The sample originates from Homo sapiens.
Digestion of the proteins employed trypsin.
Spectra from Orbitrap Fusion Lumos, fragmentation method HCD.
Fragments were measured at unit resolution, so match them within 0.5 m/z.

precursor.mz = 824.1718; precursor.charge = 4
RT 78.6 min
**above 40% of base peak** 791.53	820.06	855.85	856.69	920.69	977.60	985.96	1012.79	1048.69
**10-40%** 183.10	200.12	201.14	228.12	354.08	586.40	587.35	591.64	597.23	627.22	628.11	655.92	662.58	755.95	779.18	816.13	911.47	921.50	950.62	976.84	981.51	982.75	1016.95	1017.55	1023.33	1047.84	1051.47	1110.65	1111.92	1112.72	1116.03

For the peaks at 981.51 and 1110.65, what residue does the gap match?
Gap: 129.14 | Match: glutamate (E) | Residue mass: 129.04

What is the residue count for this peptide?
A total of 29 residues.

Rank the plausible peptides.
#1 QVEQEKSELQAALEEAEASLEHEEGKILR [99%]

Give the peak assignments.
200.12 -> a2; 228.12 -> b2; 586.40 -> y5; 597.23 -> b5-NH3; 655.92 -> y11²⁺; 755.95 -> y13²⁺; 791.53 -> y14²⁺; 855.85 -> y15²⁺; 911.47 -> y16-H2O²⁺; 920.69 -> y16²⁺; 976.84 -> y17²⁺; 981.51 -> y8; 1012.79 -> y18²⁺; 1047.84 -> y19²⁺; 1110.65 -> y9; 1111.92 -> y20²⁺

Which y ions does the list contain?
y5, y8, y9, y11, y13, y14, y15, y16, y17, y18, y19 and y20.

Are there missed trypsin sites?
Yes, 2; the enzyme did not cut after K6 and K26.

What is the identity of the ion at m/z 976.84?
You are looking at y17²⁺ at m/z 976.84, which corresponds to the last 17 residues (LEEAEASLEHEEGKILR), charge 2+.